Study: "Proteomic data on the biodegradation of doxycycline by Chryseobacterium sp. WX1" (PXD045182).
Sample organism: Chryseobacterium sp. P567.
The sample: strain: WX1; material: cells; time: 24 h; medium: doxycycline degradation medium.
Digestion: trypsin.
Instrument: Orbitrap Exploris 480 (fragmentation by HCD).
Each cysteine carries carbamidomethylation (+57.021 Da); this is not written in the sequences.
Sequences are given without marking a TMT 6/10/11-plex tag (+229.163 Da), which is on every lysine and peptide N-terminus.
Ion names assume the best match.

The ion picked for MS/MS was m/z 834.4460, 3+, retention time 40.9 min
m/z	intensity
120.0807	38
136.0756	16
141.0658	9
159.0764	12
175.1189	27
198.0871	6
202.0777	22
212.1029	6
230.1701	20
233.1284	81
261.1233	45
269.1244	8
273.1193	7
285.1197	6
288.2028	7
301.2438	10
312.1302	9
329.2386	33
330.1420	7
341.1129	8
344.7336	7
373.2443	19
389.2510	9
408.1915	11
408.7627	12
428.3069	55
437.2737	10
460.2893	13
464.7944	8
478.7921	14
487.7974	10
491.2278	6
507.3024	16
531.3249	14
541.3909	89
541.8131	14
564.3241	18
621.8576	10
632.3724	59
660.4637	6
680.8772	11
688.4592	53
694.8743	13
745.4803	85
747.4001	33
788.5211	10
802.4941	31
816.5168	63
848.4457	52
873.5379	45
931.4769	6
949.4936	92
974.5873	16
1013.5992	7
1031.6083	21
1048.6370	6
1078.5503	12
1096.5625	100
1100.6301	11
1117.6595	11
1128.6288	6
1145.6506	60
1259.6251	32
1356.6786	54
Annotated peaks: y1 +R 175.1189, y2 +L 288.2028, y3 +T 389.2510, y4 +A 460.2893, y5 +A 531.3249, y6 +T 632.3724, y7 +D 747.4001, y8 +T 848.4457, y9 +T 949.4936, y10 +F 1096.5625, y11 +Y 1259.6251, y12 +P 1356.6786, b1 +V 329.2386, b2 +V 428.3069, b3 +I 541.3909, b4 +F 688.4592, b5 +G 745.4803, b6 +A 816.5168, b7 +G 873.5379, b8 +T 974.5873, b9 +G 1031.6083, b10 +N 1145.6506, y9-H2O 931.4769, y10-H2O 1078.5503, b9-H2O 1013.5992, b10-NH3 1128.6288, a1 301.2438, a4 660.4637, a6 788.5211, a10 1117.6595, GT-H2O internal 141.0658, GT internal 159.0764, NP internal 212.1029, PY-CO internal 233.1284, PY internal 261.1233, GNP internal 269.1244, TGN internal 273.1193, GTGN internal 330.1420, PYF internal 408.1915, F immonium 120.0807, Y immonium 136.0756, whole tag 230.1701
Peptide: VVIFGAGTGNPYFTTDTAATLR
Estimated confidence: 99%
Modifications: only the fixed ones; Backbone bonds with an ion: 21 of 21; Order not shown by the fragments: none